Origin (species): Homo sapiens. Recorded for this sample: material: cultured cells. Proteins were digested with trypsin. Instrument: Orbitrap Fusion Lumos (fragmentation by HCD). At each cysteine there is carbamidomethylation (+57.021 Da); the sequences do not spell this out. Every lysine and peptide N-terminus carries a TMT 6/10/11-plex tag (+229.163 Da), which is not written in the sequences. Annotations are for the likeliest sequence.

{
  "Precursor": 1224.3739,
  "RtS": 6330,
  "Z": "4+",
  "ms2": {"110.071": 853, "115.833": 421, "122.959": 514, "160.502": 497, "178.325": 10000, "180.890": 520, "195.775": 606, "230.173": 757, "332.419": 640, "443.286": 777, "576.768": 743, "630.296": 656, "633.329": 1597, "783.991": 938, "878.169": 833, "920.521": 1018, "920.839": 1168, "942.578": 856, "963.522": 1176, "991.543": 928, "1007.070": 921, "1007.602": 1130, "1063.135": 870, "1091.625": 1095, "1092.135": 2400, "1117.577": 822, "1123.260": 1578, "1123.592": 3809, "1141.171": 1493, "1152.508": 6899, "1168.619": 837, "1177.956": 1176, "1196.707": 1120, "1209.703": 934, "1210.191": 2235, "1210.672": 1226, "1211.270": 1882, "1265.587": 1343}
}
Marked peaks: y6 (633.329), y10 (1152.508), y10²⁺ (576.768), y11 +I (1265.587), b2 +NV (443.286), b10²⁺ (783.991), b15²⁺ (1063.135), b16²⁺ +G (1091.625), b17²⁺ +V (1141.171), b18²⁺ +H (1209.703), b26³⁺ (1123.260), H immonium (110.071), b16²⁺ M+1 (1092.135), b26³⁺ M+1 (1123.592)
ID: NVQGIIEILKGMQELGVHPDQETYTDYVIPCFDSVNSAR, good
Elemental formula: C210[13C]8H343N53[15N]2O68S2
Matched intensity: 44%
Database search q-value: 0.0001
Protein's organism: Homo sapiens
Precursor neutral mass: 4893.466 Da
Order not shown by the fragments: N1-V2, Q3-K10, G11-L15, P19-D26, Y27-V28, P30-D33, S34-R39